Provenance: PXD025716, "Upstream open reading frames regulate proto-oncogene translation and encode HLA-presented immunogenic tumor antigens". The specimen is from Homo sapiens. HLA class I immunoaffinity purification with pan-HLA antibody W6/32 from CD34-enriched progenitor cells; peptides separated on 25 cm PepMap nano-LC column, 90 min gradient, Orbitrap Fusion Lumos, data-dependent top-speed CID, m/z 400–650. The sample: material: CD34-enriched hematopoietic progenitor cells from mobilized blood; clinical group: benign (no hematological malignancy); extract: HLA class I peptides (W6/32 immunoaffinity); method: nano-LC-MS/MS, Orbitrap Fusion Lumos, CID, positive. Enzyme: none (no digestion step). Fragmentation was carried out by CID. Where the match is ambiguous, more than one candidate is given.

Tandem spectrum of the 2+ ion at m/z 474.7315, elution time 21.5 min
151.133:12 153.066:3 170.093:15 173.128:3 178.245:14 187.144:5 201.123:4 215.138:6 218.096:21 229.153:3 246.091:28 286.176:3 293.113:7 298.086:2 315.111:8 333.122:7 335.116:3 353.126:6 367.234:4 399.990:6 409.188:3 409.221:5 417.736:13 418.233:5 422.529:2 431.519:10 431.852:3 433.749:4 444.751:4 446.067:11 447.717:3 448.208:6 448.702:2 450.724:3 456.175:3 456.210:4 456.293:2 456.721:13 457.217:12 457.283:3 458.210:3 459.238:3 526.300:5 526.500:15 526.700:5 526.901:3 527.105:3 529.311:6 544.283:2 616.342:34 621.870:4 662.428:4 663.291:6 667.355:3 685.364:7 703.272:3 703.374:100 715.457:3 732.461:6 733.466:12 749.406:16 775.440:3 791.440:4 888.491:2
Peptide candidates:
1) NMSSSRGPL, 99%
Mods: none
Mass error: -1.1 ppm
Intensity explained: 43%
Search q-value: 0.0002
Peak identities: a2 (218.096); y2 (229.153); b2 (246.091); y3 (286.176); b3-H2O (315.111); b3 (333.122); b8++ (409.188); y5 (529.311); y6 (616.342); b6 (663.291); y7-H2O (685.364); y7 (703.374)